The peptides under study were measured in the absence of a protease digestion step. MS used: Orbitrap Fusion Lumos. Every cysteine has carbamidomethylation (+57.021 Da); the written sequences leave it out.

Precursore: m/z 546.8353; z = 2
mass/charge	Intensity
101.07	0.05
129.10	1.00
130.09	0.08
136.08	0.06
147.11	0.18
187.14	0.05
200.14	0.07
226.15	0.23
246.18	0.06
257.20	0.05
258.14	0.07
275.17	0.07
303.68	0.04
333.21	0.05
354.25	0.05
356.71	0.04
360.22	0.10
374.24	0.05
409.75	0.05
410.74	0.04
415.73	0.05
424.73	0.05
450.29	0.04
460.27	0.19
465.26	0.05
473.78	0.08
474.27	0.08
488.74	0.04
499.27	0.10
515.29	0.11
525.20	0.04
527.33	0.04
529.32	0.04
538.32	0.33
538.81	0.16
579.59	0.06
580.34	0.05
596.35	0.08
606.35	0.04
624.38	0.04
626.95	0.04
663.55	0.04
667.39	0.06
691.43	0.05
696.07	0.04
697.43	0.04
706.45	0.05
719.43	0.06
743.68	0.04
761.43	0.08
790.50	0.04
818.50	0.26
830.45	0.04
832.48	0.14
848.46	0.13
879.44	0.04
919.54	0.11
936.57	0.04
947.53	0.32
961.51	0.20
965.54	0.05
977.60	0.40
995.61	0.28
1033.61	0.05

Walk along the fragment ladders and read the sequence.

The precursor's neutral mass is 1091.656 Da, given m/z 546.8353 and charge 2+.

Reading the y ions from the C-terminus, with water plus a proton (19.018) as the start:
y1 147.11: +128.09 = K
y2 275.17: +128.06 = Q
y3 374.24: +99.07 = V
y5 624.38: +250.14 = possibly H + L/I (order not shown)
y? 936.57: +312.19 = tentatively R + R
Difference between MH+ and the last y ion: 156.09 = R

b series read N-terminus first; origin at a proton (1.007):
b? 606.35: +605.34 = a stretch that the mass alone does not identify
b? 719.43: +113.08 = L/I
b? 818.50: +99.07 = V
From the last b ion to the whole peptide (MH+ - H2O): 256.15 = possibly K + Q (order not shown)

b 606.35 plus y 624.38 differs from the neutral mass plus two protons by 137.06 = H

Partial sequence: R<gap 312.19>HLVQK. Leu and Ile weigh the same, so both are written L.

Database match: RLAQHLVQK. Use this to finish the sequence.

Gap 312.19 -> LAQ (312.180)
Whole peptide: calculated 1091.656 Da, measured 1091.656.

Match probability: 0.99
Marked peaks:
y1-H2O: 129.10
parent-NH3++: 538.32
b7: 818.50
y8-NH3++: 460.27
y1: 147.11
y8-NH3: 919.54
b6++: 360.22
y1-NH3: 130.09
b8++: 473.78
y2: 275.17
y2-NH3: 258.14
b6: 719.43
b8-NH3++: 465.26
b7++: 409.75
a6: 691.43
y3: 374.24
imm. Q: 101.07
b5: 606.35
b5++: 303.68
a7: 790.50
y5: 624.38
y8: 936.57
Likely interfering peptide: RLKEAYSVK/2 at m/z 547.32, with y2 246.18, y3 333.21, b4 527.33, b6 761.43, b7 848.46, b8 947.53